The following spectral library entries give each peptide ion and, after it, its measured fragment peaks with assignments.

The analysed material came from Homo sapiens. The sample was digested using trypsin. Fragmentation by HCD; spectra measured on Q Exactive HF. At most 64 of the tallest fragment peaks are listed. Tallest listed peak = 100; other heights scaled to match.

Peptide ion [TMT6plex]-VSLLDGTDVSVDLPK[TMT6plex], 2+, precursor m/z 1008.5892
110.07 = 15, 120.08 = 20,
121.03 = 10, 136.08 = 81,
138.06 = 77, 144.07 = 8,
151.04 = 3, 159.09 = 10,
167.03 = 9, 168.07 = 23,
173.15 = 4, 175.12 = 3,
176.16 = 4, 179.03 = 5,
186.08 = 11, 186.15 = 4,
187.11 = 4, 188.16 = 6,
197.04 = 8, 202.07 = 4,
204.09 = 21, 209.14 = 4,
215.06 = 4, 229.17 = 5,
230.07 = 12, 230.17 = 100 tag ion,
230.18 = 8, 235.11 = 4,
248.18 = 6, 274.09 = 26,
274.12 = 4, 276.13 = 3,
283.14 = 3, 292.10 = 4,
301.24 = 20 a1, 329.24 = 20 b1,
366.14 = 5, 376.28 = 43 y1,
380.16 = 8, 393.13 = 19,
416.27 = 33 b2, 433.30 = 32,
472.33 = 4, 473.33 = 76 y2,
501.36 = 12 a3, 511.34 = 5 b3-H2O,
529.35 = 23 b3, 532.37 = 17,
568.40 = 4 y3-H2O, 586.41 = 25 y3,
614.44 = 3 a4, 642.44 = 13 b4,
669.43 = 12, 701.44 = 8 y4,
757.47 = 34 b5, 814.49 = 5 b6,
887.54 = 7 y6, 915.53 = 3 b7,
1030.56 = 22 b8, 1129.63 = 6 b9,
1198.65 = 4 b10-H2O, 1216.66 = 5 b10,
1259.71 = 4 y10, 1430.76 = 11 b12
Assignment confidence: confident

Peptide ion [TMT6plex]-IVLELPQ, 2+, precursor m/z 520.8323
115.09 = 3, 120.08 = 6,
136.08 = 3, 143.12 = 2,
147.08 = 64 y1, 173.15 = 2,
175.12 = 2, 176.17 = 2,
183.11 = 5, 185.16 = 1 int VL-CO,
197.13 = 2, 213.16 = 1 int VL,
226.12 = 2 y2-H2O, 227.10 = 17 y2-NH3,
229.17 = 1, 229.17 = 1,
230.17 = 35 tag ion, 230.18 = 16,
244.13 = 100 y2, 299.06 = 3,
301.06 = 2, 315.26 = 13 a1,
315.27 = 3, 342.27 = 2,
343.25 = 30 b1, 359.21 = 2,
376.28 = 9, 384.30 = 2,
414.33 = 5 a2, 441.32 = 2,
441.34 = 2, 442.32 = 45 b2,
444.30 = 1, 472.30 = 7,
474.25 = 1, 489.36 = 1,
490.25 = 4, 505.32 = 4,
527.41 = 6 a3, 529.32 = 2,
554.41 = 2, 555.41 = 42 b3,
573.35 = 3, 601.34 = 9,
603.34 = 5, 612.36 = 2,
630.37 = 3, 640.46 = 1,
656.46 = 20 a4, 660.38 = 4,
670.36 = 8, 683.40 = 1,
683.45 = 3, 684.45 = 74 b4,
688.37 = 15, 701.41 = 3,
716.42 = 3, 731.42 = 6,
741.40 = 2, 759.41 = 6,
769.54 = 3 a5, 797.54 = 4 b5,
845.47 = 3, 941.51 = 4
Assignment confidence: confident

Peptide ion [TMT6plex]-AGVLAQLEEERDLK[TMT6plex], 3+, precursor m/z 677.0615
110.07 = 5, 136.08 = 6,
176.16 = 7, 186.15 = 9,
188.16 = 12, 200.10 = 10 int AQ,
228.13 = 5, 230.17 = 100 tag ion,
241.08 = 6, 270.18 = 5 int GVL,
273.21 = 18 a1, 301.21 = 19 b1,
313.19 = 5 int LAQ, 321.21 = 6,
358.23 = 33 b2, 376.28 = 42 y1,
380.75 = 14 y4^2, 429.30 = 27 a3,
445.27 = 23 y5^2, 457.30 = 56 b3,
489.36 = 42 y2, 509.79 = 7 y6^2,
542.39 = 5 a4, 570.38 = 60 b4,
604.39 = 22 y3, 613.42 = 5 a5,
641.42 = 41 b5, 658.44 = 7,
713.40 = 5 b11^2, 730.40 = 8 y10^2,
741.48 = 9 a6, 743.46 = 7 y4-NH3,
760.49 = 6 y4, 769.48 = 44 b6,
770.91 = 15 b12^2, 786.94 = 7 y11^2,
836.46 = 5, 864.99 = 11 y13^2,
872.50 = 6 y5-NH3, 882.56 = 13 b7,
889.53 = 5 y5, 900.51 = 6,
927.51 = 6, 928.01 = 8,
936.03 = 13, 936.53 = 32,
1011.60 = 12 b8, 1018.57 = 5 y6,
1130.59 = 5 y7-NH3, 1140.64 = 5 b9,
1147.62 = 6 y7, 1260.70 = 9 y8,
1302.67 = 5, 1371.72 = 5 y9-NH3,
1383.69 = 5, 1388.76 = 5 y9,
1415.76 = 5, 1459.79 = 10 y10,
1571.84 = 5, 1572.87 = 7 y11,
1712.92 = 10, 1714.92 = 15,
1718.94 = 10, 1720.94 = 6
Assignment confidence: confident